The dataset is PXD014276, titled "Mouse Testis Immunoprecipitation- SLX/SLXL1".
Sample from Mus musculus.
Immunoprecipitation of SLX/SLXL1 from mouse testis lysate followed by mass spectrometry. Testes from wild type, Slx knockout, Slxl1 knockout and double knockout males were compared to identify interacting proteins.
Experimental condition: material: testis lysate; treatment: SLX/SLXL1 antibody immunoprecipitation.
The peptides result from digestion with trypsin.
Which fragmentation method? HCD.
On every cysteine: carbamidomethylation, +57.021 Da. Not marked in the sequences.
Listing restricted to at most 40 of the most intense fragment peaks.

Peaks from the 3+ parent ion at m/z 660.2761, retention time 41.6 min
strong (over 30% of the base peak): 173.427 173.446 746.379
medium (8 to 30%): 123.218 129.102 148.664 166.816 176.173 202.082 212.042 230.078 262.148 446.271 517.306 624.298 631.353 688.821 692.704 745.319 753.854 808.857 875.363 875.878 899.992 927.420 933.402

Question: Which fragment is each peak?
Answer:
262.148 → y2 +SR
446.271 → y4 +AL
517.306 → y5 +A
631.353 → y6 +N
746.379 → y7 +D
624.298 → y11++
688.821 → y12++ +E
875.363 → y15++ +DEE
230.078 → b2 +ND
808.857 → y14-H2O++
202.082 → a2

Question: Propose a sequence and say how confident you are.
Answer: NDDEEEDEEKDNAALSR, 0.99

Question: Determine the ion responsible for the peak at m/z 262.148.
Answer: At m/z 262.148: y2, corresponding to the last 2 residues (SR), charge 1+.